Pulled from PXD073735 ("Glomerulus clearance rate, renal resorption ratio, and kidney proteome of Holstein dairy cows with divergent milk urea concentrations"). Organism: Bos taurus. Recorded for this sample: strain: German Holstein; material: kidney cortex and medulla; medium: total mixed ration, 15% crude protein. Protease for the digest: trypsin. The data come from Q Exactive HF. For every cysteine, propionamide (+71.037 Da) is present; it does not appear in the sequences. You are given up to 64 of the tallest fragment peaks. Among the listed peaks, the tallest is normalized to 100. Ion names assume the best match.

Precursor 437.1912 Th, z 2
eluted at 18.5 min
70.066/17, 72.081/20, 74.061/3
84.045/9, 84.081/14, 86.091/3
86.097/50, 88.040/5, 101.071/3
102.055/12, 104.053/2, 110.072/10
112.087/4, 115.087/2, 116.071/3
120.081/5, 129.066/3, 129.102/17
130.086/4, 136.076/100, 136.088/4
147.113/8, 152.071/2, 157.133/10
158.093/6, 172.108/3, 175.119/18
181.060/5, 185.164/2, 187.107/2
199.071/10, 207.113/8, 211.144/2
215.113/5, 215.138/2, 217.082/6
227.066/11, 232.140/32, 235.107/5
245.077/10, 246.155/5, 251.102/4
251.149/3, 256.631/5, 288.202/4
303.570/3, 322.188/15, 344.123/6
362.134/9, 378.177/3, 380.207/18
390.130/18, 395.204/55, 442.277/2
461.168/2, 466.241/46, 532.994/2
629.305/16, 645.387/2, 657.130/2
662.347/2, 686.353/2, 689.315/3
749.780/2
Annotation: 84.045 imm(E-18); 88.040 imm(D); 102.055 a1; 112.087 imm(R-17); 136.076 imm(Y); 158.093 y1-17; 175.119 y1; 207.113 int(YA-28); 215.113 y2-17; 217.082 a2; 227.066 b2-18; 232.140 y2; 235.107 int(YA); 245.077 b2; 378.177 y3-17; 390.130 b3-18; 395.204 y3; 461.168 b4-18; 466.241 y4; 629.305 y5
First choice: EDYAYGR (99%)
Formula: C38H52N10O14
Calculated monoisotopic mass: 872.3664 Da
Intensity explained: 56%
Bond coverage: 5 of 6
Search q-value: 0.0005
Order taken from the database: E1-D2